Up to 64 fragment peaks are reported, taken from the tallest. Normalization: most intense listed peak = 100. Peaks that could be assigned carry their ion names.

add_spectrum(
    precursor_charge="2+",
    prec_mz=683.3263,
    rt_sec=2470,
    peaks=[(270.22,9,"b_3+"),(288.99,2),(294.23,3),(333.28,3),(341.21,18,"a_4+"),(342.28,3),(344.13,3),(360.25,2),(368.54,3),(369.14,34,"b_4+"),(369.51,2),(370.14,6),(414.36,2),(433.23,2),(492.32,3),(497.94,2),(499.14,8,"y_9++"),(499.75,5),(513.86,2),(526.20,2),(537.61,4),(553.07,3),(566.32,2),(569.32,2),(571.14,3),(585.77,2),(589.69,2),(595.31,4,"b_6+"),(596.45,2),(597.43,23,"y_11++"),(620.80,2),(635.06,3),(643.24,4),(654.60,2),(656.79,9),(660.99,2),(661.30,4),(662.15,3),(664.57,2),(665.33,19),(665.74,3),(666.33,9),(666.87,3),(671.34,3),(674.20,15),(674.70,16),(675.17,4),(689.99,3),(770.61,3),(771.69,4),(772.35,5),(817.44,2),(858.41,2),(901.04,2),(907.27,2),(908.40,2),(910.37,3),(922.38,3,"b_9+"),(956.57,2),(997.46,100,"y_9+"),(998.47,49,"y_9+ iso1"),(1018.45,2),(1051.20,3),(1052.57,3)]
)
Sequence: GDPVPEPTEEPAK
Probability correct: 98%
Modified residues: none
Chemical formula: C59H92N14O23
Theoretical neutral mass: 1364.6460 Da
Species: Prymnesium parvum
Order not shown by the fragments: G1-D2, P5-E6, P7-E9, E10-K13

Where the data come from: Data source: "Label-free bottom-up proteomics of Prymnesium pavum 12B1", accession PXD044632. Material from Prymnesium parvum was analysed. The sample: strain: 12B1; material: lyophilized cell pellet; extract: tryptic peptides (urea/SDS lysate). enzyme=trypsin. Recorded with CID fragmentation (instrument: Orbitrap Fusion). Fragments were measured at unit resolution, so match them within 0.5 m/z.